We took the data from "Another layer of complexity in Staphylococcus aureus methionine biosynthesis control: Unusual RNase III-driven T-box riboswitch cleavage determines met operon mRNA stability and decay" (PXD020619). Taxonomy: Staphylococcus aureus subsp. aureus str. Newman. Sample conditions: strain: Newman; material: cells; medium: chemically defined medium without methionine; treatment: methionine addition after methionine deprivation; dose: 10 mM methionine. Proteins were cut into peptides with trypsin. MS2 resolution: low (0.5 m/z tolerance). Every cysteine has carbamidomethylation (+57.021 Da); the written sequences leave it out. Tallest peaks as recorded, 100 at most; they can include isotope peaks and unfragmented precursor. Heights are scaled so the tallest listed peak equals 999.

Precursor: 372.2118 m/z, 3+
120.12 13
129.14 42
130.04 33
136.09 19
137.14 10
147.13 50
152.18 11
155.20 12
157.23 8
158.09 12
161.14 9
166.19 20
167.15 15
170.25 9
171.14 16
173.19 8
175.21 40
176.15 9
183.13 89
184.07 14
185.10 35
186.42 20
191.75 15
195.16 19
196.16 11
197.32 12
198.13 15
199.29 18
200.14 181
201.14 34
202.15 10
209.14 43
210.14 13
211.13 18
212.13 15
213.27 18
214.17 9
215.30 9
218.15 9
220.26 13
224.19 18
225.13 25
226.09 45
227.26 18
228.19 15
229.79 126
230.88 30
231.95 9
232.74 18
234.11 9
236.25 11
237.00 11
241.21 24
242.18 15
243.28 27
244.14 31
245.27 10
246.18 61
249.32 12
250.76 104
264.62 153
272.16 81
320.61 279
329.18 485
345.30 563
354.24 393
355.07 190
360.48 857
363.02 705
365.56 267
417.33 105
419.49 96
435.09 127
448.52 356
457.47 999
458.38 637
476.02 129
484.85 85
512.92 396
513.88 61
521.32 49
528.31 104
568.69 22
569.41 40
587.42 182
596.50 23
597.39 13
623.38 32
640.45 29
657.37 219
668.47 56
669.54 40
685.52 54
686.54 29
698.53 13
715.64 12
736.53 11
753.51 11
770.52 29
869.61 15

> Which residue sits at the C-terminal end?
Lysine, written K.

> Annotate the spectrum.
129.14,y(1)-H2O
147.13,y(1)
229.79,y(4) 2+
244.14,a(2)
246.18,y(2)
264.62,b(4) 2+
272.16,b(2)
329.18,b(5) 2+
345.30,y(3)
435.09,b(7) 2+
476.02,b(8)-H2O 2+
484.85,b(8) 2+
528.31,b(4)
569.41,y(5)-H2O
587.42,y(5)
657.37,b(5)
770.52,b(6)

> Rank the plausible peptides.
DRQQEIVVK, 0.99

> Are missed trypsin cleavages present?
n = 1; after R2.